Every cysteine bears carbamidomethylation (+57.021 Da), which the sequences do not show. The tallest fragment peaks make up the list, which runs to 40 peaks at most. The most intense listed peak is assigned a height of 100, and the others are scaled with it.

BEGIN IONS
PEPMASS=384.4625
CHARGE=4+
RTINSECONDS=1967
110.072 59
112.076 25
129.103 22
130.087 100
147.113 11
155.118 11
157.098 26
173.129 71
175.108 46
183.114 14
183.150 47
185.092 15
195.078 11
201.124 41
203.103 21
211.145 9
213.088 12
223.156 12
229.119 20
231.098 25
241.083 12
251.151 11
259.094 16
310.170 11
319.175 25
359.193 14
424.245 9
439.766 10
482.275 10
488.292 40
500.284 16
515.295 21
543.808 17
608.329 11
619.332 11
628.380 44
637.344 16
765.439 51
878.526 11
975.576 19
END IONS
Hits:
  TTVEEPIHIRPDK | 99%
Modifications: none
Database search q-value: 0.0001
Protein: Nitrite oxidoreductase subunit B (narH, Q1PZD5)
Residues: 393-405
Residues whose order the peaks leave open: V3-E5
Peak identities: 110.072 -> immonium H | 129.103 -> y1-H2O+ | 130.087 -> y1-NH3+ | 147.113 -> y1+ | 173.129 -> internal-TV-CO | 175.108 -> a2+ | 183.114 -> internal-TV-H2O | 183.150 -> internal-PI-CO | 185.092 -> b2-H2O+ | 201.124 -> internal-TV | 203.103 -> b2+ | 211.145 -> internal-PI | 213.088 -> internal-PD | 223.156 -> internal-IH-CO | 229.119 -> internal-VE | 231.098 -> internal-EE-CO | 241.083 -> internal-EE-H2O | 251.151 -> internal-IH | 259.094 -> internal-EE | 359.193 -> y3+ | 439.766 -> y7++ | 482.275 -> internal-IRPD | 488.292 -> y8++ | 515.295 -> y4+ | 543.808 -> y9-H2O++ | 608.329 -> y10-H2O++ | 628.380 -> y5+ | 637.344 -> b11++ | 765.439 -> y6+ | 878.526 -> y7+ | 975.576 -> y8+

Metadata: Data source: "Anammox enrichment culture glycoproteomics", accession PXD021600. Organisms in this study: Candidatus Kuenenia stuttgartensis and Candidatus Brocadia sapporoensis. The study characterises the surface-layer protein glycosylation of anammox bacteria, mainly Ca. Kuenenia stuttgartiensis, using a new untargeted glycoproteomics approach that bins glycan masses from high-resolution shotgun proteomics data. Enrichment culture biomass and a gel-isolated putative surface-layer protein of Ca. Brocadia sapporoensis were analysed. Digestion: trypsin. Acquisition details: instrument Q Exactive, fragmentation HCD.